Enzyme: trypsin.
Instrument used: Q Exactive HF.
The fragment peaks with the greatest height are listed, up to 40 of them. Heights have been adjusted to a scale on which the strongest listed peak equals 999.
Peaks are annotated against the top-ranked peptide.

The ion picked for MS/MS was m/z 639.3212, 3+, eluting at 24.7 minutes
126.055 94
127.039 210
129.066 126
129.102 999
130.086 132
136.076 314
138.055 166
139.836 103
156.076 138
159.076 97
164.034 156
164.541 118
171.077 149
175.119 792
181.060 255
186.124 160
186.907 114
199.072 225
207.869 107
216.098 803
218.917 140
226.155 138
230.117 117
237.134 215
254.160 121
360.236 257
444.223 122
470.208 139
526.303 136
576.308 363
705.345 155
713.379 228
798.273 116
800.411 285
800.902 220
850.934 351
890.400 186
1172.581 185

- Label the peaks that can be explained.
  175.119 [y1], 360.236 [y3], 576.308 [y5], 705.345 [y6], 1172.581 [y10], 713.379 [y12++], 800.411 [y14++], 850.934 [y15++], 216.098 [b2], 199.072 [b2-NH3], 186.124 [internal GK], 254.160 [internal PR]

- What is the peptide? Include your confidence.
  SQTSSPRPELQESEGKR (confidence 0.99)